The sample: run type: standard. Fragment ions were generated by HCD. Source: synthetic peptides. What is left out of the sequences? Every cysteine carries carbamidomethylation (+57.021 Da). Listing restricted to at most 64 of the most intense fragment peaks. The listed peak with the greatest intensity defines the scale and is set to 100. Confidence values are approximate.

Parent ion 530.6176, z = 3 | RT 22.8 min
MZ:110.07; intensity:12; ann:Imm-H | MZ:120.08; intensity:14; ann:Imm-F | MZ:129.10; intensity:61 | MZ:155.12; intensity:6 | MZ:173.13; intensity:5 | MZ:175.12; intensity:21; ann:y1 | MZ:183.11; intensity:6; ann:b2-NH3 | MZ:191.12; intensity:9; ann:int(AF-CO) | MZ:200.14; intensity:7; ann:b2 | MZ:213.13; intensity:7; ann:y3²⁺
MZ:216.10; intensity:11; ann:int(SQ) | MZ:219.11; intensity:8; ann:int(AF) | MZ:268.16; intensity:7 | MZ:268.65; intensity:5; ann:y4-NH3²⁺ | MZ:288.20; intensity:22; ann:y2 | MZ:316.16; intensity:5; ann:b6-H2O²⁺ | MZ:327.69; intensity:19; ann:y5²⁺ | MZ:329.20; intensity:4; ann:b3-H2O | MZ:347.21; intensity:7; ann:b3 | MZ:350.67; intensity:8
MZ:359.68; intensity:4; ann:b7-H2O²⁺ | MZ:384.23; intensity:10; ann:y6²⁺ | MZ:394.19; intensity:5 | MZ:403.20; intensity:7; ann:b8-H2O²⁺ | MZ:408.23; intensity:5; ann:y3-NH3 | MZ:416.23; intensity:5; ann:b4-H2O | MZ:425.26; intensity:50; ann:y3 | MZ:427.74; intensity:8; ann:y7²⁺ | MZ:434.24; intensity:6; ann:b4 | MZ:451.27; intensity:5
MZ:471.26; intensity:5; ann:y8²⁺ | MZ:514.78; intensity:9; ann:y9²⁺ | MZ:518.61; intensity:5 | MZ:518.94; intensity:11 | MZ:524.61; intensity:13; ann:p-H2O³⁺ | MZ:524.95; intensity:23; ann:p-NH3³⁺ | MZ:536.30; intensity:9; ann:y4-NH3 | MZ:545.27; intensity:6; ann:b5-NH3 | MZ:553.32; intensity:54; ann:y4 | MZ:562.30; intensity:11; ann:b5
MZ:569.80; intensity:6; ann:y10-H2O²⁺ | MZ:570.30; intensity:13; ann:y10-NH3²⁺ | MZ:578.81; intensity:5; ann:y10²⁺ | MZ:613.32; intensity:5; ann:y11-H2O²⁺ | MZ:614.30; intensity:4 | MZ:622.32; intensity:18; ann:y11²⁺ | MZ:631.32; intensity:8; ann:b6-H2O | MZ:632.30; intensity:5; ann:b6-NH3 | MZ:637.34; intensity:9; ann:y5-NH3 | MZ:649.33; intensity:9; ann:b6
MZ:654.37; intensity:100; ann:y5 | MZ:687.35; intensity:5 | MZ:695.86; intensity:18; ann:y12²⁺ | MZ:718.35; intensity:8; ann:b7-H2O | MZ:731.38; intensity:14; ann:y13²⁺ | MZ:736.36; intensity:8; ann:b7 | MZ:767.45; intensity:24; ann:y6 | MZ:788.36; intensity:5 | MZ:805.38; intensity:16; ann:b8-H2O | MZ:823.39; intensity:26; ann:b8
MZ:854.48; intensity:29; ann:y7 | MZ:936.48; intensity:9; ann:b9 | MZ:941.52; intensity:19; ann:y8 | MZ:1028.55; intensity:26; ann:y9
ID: KAFSQSSSLTQHLR
ID confidence: confident, 99%
Formula: C68H112N22O22 | Monoisotopic mass: 1588.8322 Da | Error: -0.7 ppm | Share of listed intensity explained: 86% | Backbone bonds with an ion: 13 of 13 | Order taken from the database: none